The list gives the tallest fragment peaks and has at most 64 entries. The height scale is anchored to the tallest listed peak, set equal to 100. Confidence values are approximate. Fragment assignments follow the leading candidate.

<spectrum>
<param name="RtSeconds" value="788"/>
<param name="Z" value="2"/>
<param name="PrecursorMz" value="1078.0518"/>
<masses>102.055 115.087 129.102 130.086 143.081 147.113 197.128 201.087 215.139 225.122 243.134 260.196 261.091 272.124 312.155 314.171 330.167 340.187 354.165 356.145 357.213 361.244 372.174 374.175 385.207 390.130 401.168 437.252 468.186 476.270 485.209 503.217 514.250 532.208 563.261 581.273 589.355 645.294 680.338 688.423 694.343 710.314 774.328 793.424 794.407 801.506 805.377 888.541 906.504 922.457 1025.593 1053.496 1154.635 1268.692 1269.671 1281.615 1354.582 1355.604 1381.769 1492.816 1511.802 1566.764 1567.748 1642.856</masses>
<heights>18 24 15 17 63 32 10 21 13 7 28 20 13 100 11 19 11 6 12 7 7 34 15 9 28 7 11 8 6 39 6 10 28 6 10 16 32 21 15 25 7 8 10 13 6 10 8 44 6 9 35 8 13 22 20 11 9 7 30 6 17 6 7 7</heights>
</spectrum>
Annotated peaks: 147.113 is y1; 260.196 is y2; 361.244 is y3; 476.270 is y4; 589.355 is y5; 688.423 is y6; 801.506 is y7; 888.541 is y8; 1025.593 is y9; 1154.635 is y10; 1268.692 is y11; 1381.769 is y12; 143.081 is b2; 272.124 is b3; 385.207 is b4; 514.250 is b5; 645.294 is b6; 774.328 is b7; 1354.582 is b12; 129.102 is y1-H2O; 130.086 is y1-NH3; 115.087 is a2; 357.213 is a4; 197.128 is internal TL-H2O; 201.087 is internal AE; 215.139 is internal TL; 225.122 is internal EL-H2O; 243.134 is internal EL; 261.091 is internal EM; 312.155 is internal IDT-H2O; 314.171 is internal AEL; 330.167 is internal IDT; 354.165 is internal ELE-H2O; 372.174 is internal ELE; 374.175 is internal LEM; 390.130 is internal EME; 437.252 is internal HSLV; 468.186 is internal NEHS; 503.217 is internal ELEM; 102.055 is Imm-E
Proposed sequence: AAELEMELNEHSLVIDTLK
Probability correct: 99%
Next best: n/a
Theoretical neutral mass: 2154.0878 Da
Error: +0.6 ppm
Explained intensity: 80%
Measured neutral mass: 2154.089 Da

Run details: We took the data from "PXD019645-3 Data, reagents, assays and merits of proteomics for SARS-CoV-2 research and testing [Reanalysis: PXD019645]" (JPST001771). Conditions of this sample: material: cells. The protease here was trypsin. MS/MS acquired on Orbitrap Fusion Lumos.